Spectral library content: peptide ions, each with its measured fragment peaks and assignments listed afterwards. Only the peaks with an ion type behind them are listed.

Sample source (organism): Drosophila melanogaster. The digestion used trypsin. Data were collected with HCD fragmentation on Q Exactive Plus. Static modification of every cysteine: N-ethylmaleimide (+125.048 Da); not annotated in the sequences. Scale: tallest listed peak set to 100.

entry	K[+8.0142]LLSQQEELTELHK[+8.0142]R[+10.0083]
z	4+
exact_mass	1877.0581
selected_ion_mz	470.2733
(185.128, 55) <y1+> | (321.237, 27) <y2+> | (363.285, 51) <b3+> | (401.239, 100) <y6++> | (432.307, 29) <b4-H2O+>
(457.781, 78) <y7++> | (458.292, 33) <y3+> | (513.298, 57) <y8-H2O++> | (522.302, 70) <y8++> | (571.378, 33) <y4+>
(577.819, 44) <y9-H2O++> | (578.374, 35) <b5+> | (581.311, 28) <b10-NH3++> | (586.824, 73) <y9++> | (700.424, 31) <y5+>
(784.438, 32) <y6-NH3+> | (801.471, 51) <y6+>
P(correct): 99%

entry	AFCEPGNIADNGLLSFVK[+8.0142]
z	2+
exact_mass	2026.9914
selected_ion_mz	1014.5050
(155.127, 9) <y1+> | (191.118, 19) <a2+> | (201.123, 19) <int(LS)> | (219.113, 25) <b2+> | (227.175, 5) <int(LL)>
(254.196, 8) <y2+> | (269.125, 15) <int(PGN)> | (330.112, 11) <int(CE-CO)> | (358.107, 39) <int(CE)> | (382.209, 12) <int(PGNI)>
(401.264, 9) <y3+> | (419.175, 6) <a3+> | (447.170, 43) <b3+> | (453.245, 5) <int(PGNIA)> | (488.296, 25) <y4+>
(505.175, 5) <int(FCE)> | (548.217, 7) <a4+> | (568.273, 8) <int(PGNIAD)> | (576.212, 12) <b4+> | (601.382, 11) <y5+>
(718.388, 7) <y14-NH3++> | (726.901, 92) <y14++> | (771.486, 10) <y7+> | (827.303, 8) <b7-NH3+> | (885.529, 21) <y8+>
(940.389, 6) <b8-NH3+> | (957.413, 8) <b8+> | (1000.554, 24) <y9+> | (1071.593, 73) <y10+> | (1184.679, 21) <y11+>
(1298.725, 8) <y12+> | (1355.742, 13) <y13+> | (1435.771, 7) <y14-NH3+> | (1452.795, 100) <y14+> | (1581.838, 8) <y15+>
P(correct): 99%

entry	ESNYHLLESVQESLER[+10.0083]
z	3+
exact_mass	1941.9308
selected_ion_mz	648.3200
(136.076, 81) <imm Y> | (173.129, 9) <int(SL-CO)> | (183.113, 11) <int(SL-H2O)> | (185.128, 29) <y1+> | (199.072, 13) <b2-H2O+>
(201.124, 37) <int(SL)> | (217.082, 8) <b2+> | (228.135, 9) <int(VQ)> | (314.170, 16) <y2+> | (377.192, 29) <y6-H2O++>
(427.255, 11) <y3+> | (514.287, 45) <y4+> | (528.244, 15) <b9-H2O++> | (613.235, 9) <b5-H2O+> | (625.317, 8) <y5-H2O+>
(643.330, 74) <y5+> | (725.385, 17) <y12++> | (726.322, 22) <b6-H2O+> | (744.332, 11) <b6+> | (753.377, 10) <y6-H2O+>
(754.363, 29) <y6-NH3+> | (771.388, 100) <y6+> | (839.403, 19) <b7-H2O+> | (857.416, 11) <b7+> | (870.456, 8) <y7+>
(957.492, 15) <y8+> | (968.448, 15) <b8-H2O+> | (986.459, 14) <b8+> | (1055.480, 33) <b9-H2O+> | (1073.492, 17) <b9+>
(1154.548, 12) <b10-H2O+>
P(correct): 99%